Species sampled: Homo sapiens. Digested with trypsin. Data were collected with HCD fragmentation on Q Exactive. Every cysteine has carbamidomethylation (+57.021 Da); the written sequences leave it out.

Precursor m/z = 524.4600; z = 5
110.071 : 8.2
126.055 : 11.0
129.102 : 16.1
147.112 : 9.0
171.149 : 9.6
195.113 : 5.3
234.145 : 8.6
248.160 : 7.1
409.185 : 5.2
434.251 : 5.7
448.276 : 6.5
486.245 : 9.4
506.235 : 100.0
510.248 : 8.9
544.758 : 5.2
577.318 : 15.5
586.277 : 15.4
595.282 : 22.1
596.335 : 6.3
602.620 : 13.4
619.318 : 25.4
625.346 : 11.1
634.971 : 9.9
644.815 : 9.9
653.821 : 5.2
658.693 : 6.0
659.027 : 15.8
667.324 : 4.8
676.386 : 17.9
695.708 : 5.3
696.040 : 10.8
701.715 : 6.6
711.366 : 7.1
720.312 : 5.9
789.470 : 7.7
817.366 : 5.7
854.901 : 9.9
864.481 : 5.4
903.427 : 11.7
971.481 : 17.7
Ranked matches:
* RSFDIPPPPMDEKHPYYNSISK (probable)
Mods: none
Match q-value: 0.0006
Source protein: Phosphoglycerate mutase 2 (PGAM2, P15259)
Protein positions: 117-138
Precursor neutral mass: 2617.264 Da
Ion assignments: 110.071 immonium H | 129.102 y1-H2O | 147.112 y1 | 195.113 int(PP) | 234.145 y2 | 486.245 y8++ | 506.235 b4 | 602.620 y15+++ | 619.318 b5 | 634.971 y16+++ | 667.324 y17+++ | 711.366 y6 | 854.901 y14++ | 903.427 y15++ | 971.481 y8